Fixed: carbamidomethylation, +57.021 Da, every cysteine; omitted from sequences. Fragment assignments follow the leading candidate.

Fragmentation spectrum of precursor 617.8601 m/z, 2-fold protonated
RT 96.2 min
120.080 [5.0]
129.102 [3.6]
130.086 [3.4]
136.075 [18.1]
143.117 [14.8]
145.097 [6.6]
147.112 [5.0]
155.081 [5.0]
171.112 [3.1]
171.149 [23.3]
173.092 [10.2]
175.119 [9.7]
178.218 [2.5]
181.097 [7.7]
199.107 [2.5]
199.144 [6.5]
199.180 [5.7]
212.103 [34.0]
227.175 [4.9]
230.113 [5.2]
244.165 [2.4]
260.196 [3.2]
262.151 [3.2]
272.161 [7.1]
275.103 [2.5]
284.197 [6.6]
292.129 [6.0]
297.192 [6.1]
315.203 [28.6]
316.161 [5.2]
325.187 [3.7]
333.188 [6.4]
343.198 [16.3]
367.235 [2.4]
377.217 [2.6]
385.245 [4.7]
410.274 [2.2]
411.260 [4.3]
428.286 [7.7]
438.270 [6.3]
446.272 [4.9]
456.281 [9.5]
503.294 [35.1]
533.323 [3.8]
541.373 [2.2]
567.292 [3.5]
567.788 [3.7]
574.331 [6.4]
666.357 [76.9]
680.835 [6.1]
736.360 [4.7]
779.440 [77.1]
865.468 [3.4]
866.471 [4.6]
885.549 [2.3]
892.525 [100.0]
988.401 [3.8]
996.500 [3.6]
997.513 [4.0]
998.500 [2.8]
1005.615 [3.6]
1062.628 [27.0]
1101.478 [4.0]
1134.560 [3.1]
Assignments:
136.075  Imm-Y
143.117  internal GI-CO
145.097  a2
155.081  b2-H2O
171.112  internal GI
173.092  b2
175.119  y1
199.180  internal IL-CO
212.103  b3-H2O
227.175  internal IL
230.113  b3
262.151  y2
272.161  internal TGI
284.197  internal GIL
315.203  a4
316.161  y3-NH3
325.187  b4-H2O
333.188  y3
343.198  b4
385.245  internal TGIL
428.286  a5
438.270  b5-H2O
446.272  y4
456.281  b5
503.294  y5
666.357  y6
779.440  y7
892.525  y8
1005.615  y9
1062.628  y10
Best hit: ATGILLYGLASR (near certain)
Modifications: none
Explained intensity: 78%
Cleavages seen: 10 of 11
Source protein: Glutamine--tRNA ligase (QARS1, P47897)
Location: 51-62
Order not shown by the fragments: A1-T2

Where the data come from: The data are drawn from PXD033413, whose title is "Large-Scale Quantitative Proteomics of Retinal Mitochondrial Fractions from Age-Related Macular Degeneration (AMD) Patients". Sampled organism(s): Homo sapiens. Sample conditions: material: retinal pigment epithelium, organelle-enriched fraction; clinical group: no AMD (Minnesota Grading System stage 1). The protease used was trypsin. Acquisition was done on Orbitrap Fusion Lumos.